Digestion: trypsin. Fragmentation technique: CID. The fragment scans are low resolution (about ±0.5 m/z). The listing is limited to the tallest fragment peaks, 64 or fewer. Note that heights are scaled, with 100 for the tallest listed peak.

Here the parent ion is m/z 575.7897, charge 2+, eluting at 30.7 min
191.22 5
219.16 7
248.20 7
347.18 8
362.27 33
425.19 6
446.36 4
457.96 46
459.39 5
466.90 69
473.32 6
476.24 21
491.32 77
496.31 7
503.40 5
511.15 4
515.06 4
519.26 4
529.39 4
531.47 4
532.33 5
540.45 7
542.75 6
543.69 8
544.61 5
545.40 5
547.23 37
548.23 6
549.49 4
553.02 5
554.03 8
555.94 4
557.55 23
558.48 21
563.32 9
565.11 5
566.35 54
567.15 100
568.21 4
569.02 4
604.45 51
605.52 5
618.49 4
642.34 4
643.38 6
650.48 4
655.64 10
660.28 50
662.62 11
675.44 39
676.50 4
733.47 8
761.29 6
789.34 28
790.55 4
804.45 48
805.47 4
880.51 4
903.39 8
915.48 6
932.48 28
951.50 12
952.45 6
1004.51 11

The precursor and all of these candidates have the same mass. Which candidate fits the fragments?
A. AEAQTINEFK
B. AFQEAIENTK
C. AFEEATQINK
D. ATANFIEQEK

It is B, AFQEAIENTK. Compare the matched b and y ions: 4 for A, 17 for B, 6 for C and 3 for D.

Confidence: 99%
Ion assignments:
191.22: a2
219.16: b2
248.20: y2
347.18: b3
362.27: y3
466.90: y8++
473.32: y4-H2O
476.24: b4
491.32: y4
519.26: a5
540.45: y9++
547.23: b5
548.23: b5 isotope
567.15: precursor-H2O++
604.45: y5
605.52: y5 isotope
642.34: b6-H2O
643.38: b6-NH3
660.28: b6
675.44: y6
676.50: y6 isotope
789.34: b7
804.45: y7
805.47: y7 isotope
903.39: b8
915.48: y8-NH3
932.48: y8
1004.51: b9